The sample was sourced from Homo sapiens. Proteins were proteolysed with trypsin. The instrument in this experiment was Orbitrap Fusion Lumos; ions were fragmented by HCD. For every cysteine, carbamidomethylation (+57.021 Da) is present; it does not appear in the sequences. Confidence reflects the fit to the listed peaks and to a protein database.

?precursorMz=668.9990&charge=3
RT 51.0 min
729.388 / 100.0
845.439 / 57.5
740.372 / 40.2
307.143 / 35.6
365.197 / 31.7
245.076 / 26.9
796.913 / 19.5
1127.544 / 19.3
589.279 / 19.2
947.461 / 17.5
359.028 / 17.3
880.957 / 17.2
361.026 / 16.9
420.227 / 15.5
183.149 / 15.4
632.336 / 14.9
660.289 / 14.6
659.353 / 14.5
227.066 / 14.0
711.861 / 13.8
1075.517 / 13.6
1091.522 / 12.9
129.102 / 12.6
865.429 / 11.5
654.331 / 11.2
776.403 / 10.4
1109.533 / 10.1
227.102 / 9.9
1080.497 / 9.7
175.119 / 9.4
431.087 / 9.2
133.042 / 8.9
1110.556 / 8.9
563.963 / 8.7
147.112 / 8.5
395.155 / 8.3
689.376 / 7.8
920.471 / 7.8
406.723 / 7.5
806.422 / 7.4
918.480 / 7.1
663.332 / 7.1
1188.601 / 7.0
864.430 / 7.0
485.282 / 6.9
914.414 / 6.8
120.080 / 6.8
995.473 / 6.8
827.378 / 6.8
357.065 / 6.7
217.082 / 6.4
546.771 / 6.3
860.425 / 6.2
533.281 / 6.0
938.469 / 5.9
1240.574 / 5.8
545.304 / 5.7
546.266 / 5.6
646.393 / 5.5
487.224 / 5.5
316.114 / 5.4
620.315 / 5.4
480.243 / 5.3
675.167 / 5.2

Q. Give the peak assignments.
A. 175.119 -> y1+, 545.304 -> y4+, 632.336 -> y5+, 729.388 -> y6+, 365.197 -> y6++, 860.425 -> y7+, 947.461 -> y8+, 1075.517 -> y9+, 1188.601 -> y10+, 663.332 -> y11++, 711.861 -> y12++, 740.372 -> y13++, 796.913 -> y14++, 845.439 -> y15++, 563.963 -> y15+++, 880.957 -> y16++, 938.469 -> y17++, 245.076 -> b2+, 316.114 -> b3+, 654.331 -> y11-H2O++, 227.066 -> b2-H2O+, 395.155 -> b4-H2O+, 1127.544 -> b11-H2O+, 217.082 -> a2+

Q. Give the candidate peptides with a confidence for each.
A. EDAPIGPHLQSMPSEQIR
How sure: almost certain, 99%